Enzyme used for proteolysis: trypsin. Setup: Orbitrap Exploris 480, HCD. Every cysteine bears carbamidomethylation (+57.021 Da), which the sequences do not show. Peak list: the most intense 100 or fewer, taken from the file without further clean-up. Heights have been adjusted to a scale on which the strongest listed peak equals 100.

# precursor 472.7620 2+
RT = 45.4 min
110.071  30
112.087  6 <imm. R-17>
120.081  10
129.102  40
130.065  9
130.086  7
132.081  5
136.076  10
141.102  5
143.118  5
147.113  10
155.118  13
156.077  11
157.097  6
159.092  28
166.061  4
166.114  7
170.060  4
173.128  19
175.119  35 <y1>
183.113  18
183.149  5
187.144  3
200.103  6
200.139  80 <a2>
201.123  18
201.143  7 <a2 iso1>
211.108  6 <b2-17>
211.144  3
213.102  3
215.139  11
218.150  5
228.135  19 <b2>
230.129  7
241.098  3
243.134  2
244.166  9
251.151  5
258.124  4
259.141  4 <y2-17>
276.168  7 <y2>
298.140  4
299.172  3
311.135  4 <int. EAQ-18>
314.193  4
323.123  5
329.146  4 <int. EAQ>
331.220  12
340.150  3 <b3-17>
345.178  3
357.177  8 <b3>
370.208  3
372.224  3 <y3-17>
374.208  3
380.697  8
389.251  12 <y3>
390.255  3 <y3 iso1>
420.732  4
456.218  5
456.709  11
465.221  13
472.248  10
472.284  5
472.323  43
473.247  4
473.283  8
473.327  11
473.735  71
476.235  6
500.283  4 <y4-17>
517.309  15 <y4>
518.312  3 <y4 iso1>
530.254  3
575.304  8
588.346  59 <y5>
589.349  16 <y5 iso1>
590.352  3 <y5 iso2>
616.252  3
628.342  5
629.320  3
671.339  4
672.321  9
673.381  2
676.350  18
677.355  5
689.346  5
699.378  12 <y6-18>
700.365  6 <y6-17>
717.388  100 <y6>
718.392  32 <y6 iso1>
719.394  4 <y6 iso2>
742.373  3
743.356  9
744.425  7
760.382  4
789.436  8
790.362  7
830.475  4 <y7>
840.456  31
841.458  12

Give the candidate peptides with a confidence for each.
#1 NLEAQITR: 0.99

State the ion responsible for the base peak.
mz=717.388; ion=y6; description=the last 6 residues (EAQITR), charge 1+

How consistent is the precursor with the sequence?
Against the calculated m/z of 472.7616, the error is +0.8 ppm.

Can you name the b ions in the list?
b2 and b3.

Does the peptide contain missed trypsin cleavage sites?
Missed sites: 0.